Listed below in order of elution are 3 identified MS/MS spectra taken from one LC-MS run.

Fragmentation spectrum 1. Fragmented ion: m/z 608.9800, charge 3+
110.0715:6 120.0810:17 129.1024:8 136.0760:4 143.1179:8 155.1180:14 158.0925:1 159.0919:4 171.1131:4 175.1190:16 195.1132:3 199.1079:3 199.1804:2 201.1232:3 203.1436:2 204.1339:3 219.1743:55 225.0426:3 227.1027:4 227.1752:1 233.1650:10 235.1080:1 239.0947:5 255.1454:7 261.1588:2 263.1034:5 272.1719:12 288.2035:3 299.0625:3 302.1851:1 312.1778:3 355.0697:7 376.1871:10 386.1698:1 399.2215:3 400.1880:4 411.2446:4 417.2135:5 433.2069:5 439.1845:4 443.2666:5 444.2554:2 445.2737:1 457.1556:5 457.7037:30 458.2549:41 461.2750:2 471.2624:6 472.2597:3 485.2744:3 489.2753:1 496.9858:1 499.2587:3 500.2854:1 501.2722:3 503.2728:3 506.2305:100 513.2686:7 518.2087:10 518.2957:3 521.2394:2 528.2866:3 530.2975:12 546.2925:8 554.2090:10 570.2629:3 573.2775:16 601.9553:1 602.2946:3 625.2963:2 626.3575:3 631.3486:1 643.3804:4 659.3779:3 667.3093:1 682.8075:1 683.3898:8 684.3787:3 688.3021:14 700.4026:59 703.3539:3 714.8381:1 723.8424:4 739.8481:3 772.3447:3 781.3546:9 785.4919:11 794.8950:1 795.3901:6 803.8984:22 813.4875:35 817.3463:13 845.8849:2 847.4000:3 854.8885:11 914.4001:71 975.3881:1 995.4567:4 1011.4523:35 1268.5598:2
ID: [+42.0106]-IFDLIGLPPEDDWPR - high
Elemental formula: C86H125N19O25
Bond coverage: 8 of 14
Protein match: Cyclin-dependent kinase 4 (CDK4, P11802)
Location: 226-240
Peak labels:
506.2305	y8²⁺
914.4001	y7
458.2549	y3
1011.4523	y8
457.7037	y7²⁺
120.0810	immonium F
573.2775	y4
175.1190	y1
688.3021	y5
817.3463	y6
272.1719	y2
554.2090	internal PPEDD
376.1871	internal FDL
143.1179	internal IG-CO
513.2686	b4-H2O
255.1454	y2-NH3
457.1556	internal PEDD
263.1034	internal FD
439.1845	internal PPED
400.1880	b3-H2O
227.1027	internal PE
171.1131	internal IG
159.0919	immonium W
626.3575	b5-H2O
399.2215	internal DLIG
199.1079	internal PE-CO
195.1132	internal PP
199.1804	internal LI-CO
227.1752	internal LI
235.1080	internal FD-CO
158.0925	y1-NH3

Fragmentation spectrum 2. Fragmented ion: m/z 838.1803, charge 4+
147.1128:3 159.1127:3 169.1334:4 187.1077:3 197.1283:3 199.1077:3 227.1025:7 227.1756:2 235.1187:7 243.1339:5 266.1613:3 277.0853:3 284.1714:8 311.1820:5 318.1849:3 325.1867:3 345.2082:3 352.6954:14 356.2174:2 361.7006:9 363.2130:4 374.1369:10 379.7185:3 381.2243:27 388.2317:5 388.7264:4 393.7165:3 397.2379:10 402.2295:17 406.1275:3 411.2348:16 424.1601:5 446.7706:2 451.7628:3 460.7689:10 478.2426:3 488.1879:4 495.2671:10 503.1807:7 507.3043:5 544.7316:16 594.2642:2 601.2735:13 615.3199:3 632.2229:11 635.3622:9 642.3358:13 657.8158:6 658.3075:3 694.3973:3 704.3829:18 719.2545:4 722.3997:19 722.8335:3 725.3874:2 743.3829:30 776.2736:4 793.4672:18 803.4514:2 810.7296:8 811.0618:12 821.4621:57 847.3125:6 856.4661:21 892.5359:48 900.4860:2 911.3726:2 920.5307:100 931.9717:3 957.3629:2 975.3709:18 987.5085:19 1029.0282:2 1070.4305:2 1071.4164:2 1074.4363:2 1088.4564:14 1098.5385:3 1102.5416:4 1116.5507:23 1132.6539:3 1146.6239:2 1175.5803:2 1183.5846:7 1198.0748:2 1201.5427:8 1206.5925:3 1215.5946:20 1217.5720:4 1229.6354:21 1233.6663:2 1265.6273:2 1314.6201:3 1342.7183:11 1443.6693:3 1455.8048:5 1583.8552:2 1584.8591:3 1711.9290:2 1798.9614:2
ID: GPRPVQSVVPEM[+15.9949]EESGAQLLLEMLTFNPHK - high
Elemental formula: C147H237N39O46S2
Bond coverage: 23 of 29
Protein match: Cyclin-dependent kinase 4 (CDK4, P11802)
Location: 253-282
Peak labels:
920.5307	b9
821.4621	b8
892.5359	a9
743.3829	y6
381.2243	y3
1116.5507	y9
1229.6354	y10
856.4661	y7
1215.5946	y21²⁺
722.3997	b7
987.5085	y8
704.3829	b7-H2O
793.4672	a8
402.2295	b8-H2O²⁺
411.2348	b8²⁺
352.6954	b7-H2O²⁺
642.3358	y5
811.0618	y21³⁺ M+1
632.2229	internal PEM[+15.9949]EE
1342.7183	y11
495.2671	y4
374.1369	internal PEM[+15.9949]
460.7689	b9²⁺
635.3622	b6
361.7006	b7²⁺
284.1714	y2
810.7296	y21³⁺
227.1025	internal PE
503.1807	internal PEM[+15.9949]E
1183.5846	y21-CH4SO²⁺
235.1187	internal PH
243.1339	internal LE
1455.8048	y12
311.1820	b3
507.3043	b5
719.2545	internal PEM[+15.9949]EES
169.1334	internal PV-CO
363.2130	y3-H2O
1102.5416	y19²⁺
318.1849	b6²⁺
1098.5385	y9-H2O
199.1077	internal PE-CO
694.3973	a7
159.1127	internal SV-CO
266.1613	y2-H2O
1584.8591	y13 M+1
197.1283	internal PV
325.1867	internal PVQ
147.1128	y1
277.0853	internal EM[+15.9949]
406.1275	internal EM[+15.9949]E
478.2426	y4-NH3
451.7628	b9-H2O²⁺
187.1077	internal SV
1206.5925	y21-H2O²⁺
615.3199	y10²⁺
1798.9614	y16
227.1756	internal LL
803.4514	b8-H2O
1583.8552	y13
1711.9290	y15
1146.6239	b11
356.2174	internal LLE
1029.0282	y18²⁺

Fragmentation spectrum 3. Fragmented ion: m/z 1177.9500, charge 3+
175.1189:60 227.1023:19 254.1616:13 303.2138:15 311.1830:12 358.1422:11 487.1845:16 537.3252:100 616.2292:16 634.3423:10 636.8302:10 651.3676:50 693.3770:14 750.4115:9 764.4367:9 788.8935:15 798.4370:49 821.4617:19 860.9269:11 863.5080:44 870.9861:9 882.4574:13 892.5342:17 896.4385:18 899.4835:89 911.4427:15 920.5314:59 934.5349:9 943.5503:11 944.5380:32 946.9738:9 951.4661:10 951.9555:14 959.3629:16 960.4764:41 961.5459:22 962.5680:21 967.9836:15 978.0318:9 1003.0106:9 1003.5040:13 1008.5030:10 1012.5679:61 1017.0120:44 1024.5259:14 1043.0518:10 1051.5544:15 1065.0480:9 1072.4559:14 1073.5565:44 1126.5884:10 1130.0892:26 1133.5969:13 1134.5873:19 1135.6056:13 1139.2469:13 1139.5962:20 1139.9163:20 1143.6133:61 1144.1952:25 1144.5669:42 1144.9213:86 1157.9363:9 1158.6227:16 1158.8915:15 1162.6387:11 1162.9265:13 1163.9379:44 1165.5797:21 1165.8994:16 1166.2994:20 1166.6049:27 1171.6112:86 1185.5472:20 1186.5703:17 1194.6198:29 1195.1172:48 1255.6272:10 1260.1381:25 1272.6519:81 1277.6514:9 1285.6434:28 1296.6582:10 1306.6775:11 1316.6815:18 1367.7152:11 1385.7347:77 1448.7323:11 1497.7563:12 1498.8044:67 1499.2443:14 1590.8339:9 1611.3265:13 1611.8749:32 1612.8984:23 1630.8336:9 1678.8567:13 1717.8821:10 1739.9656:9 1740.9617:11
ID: [+42.0106]-GPRPVQSVVPEMEESGAQLLLEMLTFNPHKR - fairly high
Elemental formula: C155H251N43O47S2
Bond coverage: 14 of 30
Protein match: Cyclin-dependent kinase 4 (CDK4, P11802)
Location: 253-283
Peak labels:
537.3252	y4
899.4835	y7
1171.6112	b11-NH3
1272.6519	y10
1385.7347	y11
1012.5679	y8
1143.6133	y9
175.1189	y1
651.3676	y5
798.4370	y6
1195.1172	b22²⁺
944.5380	b9-H2O
1285.6434	y22²⁺
227.1023	internal PE
487.1845	internal PEME
616.2292	internal PEMEE
303.2138	y2
951.9555	b18-H2O²⁺
693.3770	y11²⁺
254.1616	internal PR
882.4574	y7-NH3
358.1422	internal PEM
1740.9617	y14 M+1
1448.7323	b13
1126.5884	y9-NH3
634.3423	y5-NH3
636.8302	y10²⁺
1255.6272	y10-NH3
1008.5030	b19-H2O²⁺
978.0318	y17²⁺
1739.9656	y14
1065.0480	b20-H2O²⁺

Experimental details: The sample originates from Homo sapiens. enzyme=trypsin. Tandem mass spectra were obtained by HCD.